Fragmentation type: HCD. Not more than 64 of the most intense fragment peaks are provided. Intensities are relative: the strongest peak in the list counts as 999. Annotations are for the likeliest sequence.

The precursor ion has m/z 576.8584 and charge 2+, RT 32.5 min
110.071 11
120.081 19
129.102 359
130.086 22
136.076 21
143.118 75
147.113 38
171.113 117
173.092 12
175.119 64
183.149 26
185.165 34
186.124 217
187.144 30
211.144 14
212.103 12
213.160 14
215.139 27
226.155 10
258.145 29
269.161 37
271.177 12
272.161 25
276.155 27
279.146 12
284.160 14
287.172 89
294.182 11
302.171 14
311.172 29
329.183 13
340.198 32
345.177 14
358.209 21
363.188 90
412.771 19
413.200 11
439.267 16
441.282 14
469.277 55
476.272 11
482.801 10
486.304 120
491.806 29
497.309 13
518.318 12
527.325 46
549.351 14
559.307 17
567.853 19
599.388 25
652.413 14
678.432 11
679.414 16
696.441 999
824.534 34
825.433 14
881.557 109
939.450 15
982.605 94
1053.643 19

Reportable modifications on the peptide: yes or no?
Nope.

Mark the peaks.
y1 +R at 175.119 | y4 +PTI at 486.304 | y5 +I at 599.388 | y6 +P at 696.441 | y7 +K at 824.534 | y7(2+) at 412.771 | y8 +G at 881.557 | y8(2+) at 441.282 | y9 +T at 982.605 | y9(2+) at 491.806 | y10 +A at 1053.643 | y10(2+) at 527.325 | b2 +VA at 171.113 | b3 +T at 272.161 | b4 +G at 329.183 | y2-17 at 271.177 | y4-17 at 469.277 | y6-18 at 678.432 | y6-17 at 679.414 | y9-18(2+) at 482.801 | y10-18(2+) at 518.318 | b4-18 at 311.172 | b5-18 at 439.267 | a2 at 143.118 | precursor-18(2+) at 567.853 | internal-AT at 173.092 | internal-PI-28 at 183.149 | internal-GK at 186.124 | internal-TI-28 at 187.144 | internal-PI at 211.144 | internal-TI at 215.139 | internal-KP at 226.155 | internal-TGK-18 at 269.161 | internal-TGK at 287.172 | internal-ATGK at 358.209

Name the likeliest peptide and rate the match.
1. VATGKPIPTIR [99%]

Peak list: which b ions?
b2, b3 and b4.

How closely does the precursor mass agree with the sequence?
The calculated m/z equals 576.8586; accordingly, the error equals -0.3 ppm.

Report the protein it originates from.
Contactin-1 (CNTN1, Q12860), residues 353 to 363.